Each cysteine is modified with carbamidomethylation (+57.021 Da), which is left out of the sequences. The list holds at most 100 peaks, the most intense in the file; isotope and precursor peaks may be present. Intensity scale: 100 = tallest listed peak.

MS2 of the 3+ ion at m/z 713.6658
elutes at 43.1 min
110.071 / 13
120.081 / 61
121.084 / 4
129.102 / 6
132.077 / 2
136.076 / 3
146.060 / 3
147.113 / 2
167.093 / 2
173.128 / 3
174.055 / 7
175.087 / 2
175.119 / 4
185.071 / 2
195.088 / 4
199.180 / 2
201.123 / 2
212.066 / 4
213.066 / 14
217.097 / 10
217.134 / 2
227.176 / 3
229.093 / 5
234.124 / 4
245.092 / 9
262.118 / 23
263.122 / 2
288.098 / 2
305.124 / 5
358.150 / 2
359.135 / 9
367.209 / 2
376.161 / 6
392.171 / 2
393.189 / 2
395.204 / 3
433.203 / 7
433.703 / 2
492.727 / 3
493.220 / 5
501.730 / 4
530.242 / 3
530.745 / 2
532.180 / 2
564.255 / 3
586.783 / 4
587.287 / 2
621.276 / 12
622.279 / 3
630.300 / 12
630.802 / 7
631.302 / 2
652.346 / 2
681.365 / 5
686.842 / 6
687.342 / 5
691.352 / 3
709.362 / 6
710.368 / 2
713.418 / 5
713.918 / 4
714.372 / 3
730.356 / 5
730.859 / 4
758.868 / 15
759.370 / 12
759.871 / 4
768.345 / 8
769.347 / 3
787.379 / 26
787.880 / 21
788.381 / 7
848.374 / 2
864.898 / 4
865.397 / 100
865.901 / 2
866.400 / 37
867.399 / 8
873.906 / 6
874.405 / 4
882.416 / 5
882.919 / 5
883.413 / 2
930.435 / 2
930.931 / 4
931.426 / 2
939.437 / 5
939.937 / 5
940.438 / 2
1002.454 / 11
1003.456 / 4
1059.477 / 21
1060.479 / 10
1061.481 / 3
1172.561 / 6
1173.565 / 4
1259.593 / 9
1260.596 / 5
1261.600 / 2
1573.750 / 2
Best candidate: FNNW[Trp->Kynurenin]GGSLSLGHPFGATGCR - 90%
Molecular formula: C93H135N29O28S | Calculated mass: 2137.9752 Da | Error: +0.2 ppm | Intensity explained: 85% | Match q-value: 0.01
Fragment assignments: 110.071 [imm H]; 120.081 [imm F]; 121.084 [imm F+i]; 167.093 [int GH-CO]; 173.128 [int SL-CO]; 175.119 [y(1)]; 195.088 [int GH]; 201.123 [int SL]; 229.093 [int NN]; 234.124 [a(2)]; 245.092 [b(2)-NH3]; 262.118 [b(2)]; 263.122 [b(2)+i]; 305.124 [int NW[Trp->Kynurenin]]; 358.150 [b(3)-H2O]; 359.135 [b(3)-NH3]; 376.161 [b(3)]; 392.171 [y(3)]; 395.204 [int SLGH]; 433.203 [y(8)^2]; 433.703 [y(8)^2+i]; 492.727 [y(9)-H2O^2]; 493.220 [y(4)]; 501.730 [y(9)^2]; 530.242 [y(10)^2]; 530.745 [y(10)^2+i]; 564.255 [y(5)]; 586.783 [y(11)^2]; 587.287 [y(11)^2+i]; 621.276 [y(6)]; 622.279 [y(6)+i]; 630.300 [y(12)^2]; 630.802 [y(12)^2+i]; 631.302 [y(12)^2+2i]; 686.842 [y(13)^2]; 687.342 [y(13)^2+i]; 730.356 [y(14)^2]; 730.859 [y(14)^2+i]; 758.868 [y(15)^2]; 759.370 [y(15)^2+i]; 759.871 [y(15)^2+2i]; 768.345 [y(7)]; 769.347 [y(7)+i]; 787.379 [y(16)^2]; 787.880 [y(16)^2+i]; 788.381 [y(16)^2+2i]; 848.374 [y(8)-NH3]; 865.397 [y(8)]; 866.400 [y(8)+i]; 867.399 [y(8)+2i]; 873.906 [y(17)-NH3^2]; 874.405 [y(17)-NH3^2+i]; 882.416 [y(17)^2]; 882.919 [y(17)^2+i]; 883.413 [y(17)^2+2i]; 930.435 [y(18)-H2O^2]; 930.931 [y(18)-NH3^2]; 931.426 [y(18)-NH3^2+i]; 939.437 [y(18)^2]; 939.937 [y(18)^2+i]; 940.438 [y(18)^2+2i]; 1002.454 [y(9)]; 1003.456 [y(9)+i]; 1059.477 [y(10)]; 1060.479 [y(10)+i]; 1061.481 [y(10)+2i]; 1172.561 [y(11)]; 1173.565 [y(11)+i]; 1259.593 [y(12)]; 1260.596 [y(12)+i]; 1261.600 [y(12)+2i]; 1573.750 [y(16)]

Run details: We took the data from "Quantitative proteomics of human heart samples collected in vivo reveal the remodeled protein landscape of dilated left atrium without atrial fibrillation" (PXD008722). The sample was taken from Homo sapiens. Sample details: material: right atrium biopsy; clinical group: mitral valve regurgitation; fraction: 6. The protease here was trypsin. Recorded with HCD fragmentation (instrument: Q Exactive).